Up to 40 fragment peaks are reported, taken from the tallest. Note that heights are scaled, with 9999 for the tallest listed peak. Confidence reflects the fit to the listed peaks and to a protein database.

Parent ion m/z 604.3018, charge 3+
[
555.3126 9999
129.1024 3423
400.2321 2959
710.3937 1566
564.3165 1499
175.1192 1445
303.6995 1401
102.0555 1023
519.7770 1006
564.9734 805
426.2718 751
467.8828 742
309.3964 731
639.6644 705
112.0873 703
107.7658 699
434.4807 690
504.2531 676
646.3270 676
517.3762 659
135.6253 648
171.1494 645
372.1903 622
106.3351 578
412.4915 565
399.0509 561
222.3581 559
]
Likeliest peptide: unknown
Neutral mass: 1809.884 Da

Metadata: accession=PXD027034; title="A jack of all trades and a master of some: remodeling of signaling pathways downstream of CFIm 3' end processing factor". The sample was sourced from Homo sapiens. Conditions of this sample: material: cultured cells (cell line). The mass spectrometer was Q Exactive HF.